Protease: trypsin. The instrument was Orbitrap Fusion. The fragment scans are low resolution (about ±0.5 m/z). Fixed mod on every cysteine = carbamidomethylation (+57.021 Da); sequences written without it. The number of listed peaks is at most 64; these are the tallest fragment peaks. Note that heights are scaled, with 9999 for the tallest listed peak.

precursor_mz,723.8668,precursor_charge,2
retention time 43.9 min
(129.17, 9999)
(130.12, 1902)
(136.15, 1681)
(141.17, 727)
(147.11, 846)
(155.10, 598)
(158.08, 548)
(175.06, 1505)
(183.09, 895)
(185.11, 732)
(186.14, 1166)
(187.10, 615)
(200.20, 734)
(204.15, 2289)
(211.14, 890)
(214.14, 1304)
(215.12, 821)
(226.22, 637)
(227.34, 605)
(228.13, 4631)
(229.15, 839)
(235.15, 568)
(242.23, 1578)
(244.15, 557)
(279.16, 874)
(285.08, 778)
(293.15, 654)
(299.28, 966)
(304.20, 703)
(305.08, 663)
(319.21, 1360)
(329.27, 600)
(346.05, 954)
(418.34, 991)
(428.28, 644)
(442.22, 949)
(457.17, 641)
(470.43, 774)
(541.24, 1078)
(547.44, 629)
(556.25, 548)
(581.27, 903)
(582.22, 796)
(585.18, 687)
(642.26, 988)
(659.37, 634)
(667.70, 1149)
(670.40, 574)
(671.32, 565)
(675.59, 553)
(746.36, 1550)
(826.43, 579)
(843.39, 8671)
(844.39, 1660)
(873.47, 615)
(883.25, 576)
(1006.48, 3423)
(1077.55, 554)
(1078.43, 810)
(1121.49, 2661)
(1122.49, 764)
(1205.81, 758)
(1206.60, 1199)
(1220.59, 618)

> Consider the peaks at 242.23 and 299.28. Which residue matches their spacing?
The gap comes to 57.05. The residue that fits is glycine (G), residue mass 57.02.

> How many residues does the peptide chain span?
The peptide is 13 residues long.

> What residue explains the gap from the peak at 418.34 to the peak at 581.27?
Peak-to-peak difference 162.93; matches tyrosine (Y), residue mass 163.06.

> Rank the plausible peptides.
LKGAGFYEYVDGK
Match probability: 0.99
Alternative assignments: n/a

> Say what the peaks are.
- 129.17: y_1-H2O
- 136.15: Imm-Y
- 147.11: y_1
- 186.14: y_2-H2O
- 204.15: y_2
- 214.14: a_2
- 242.23: b_2
- 299.28: b_3
- 319.21: y_3
- 418.34: y_4
- 428.28: y_7-H2O^2+
- 581.27: y_5
- 667.70: y_12^2+
- 873.47: y_7
- 1077.55: y_9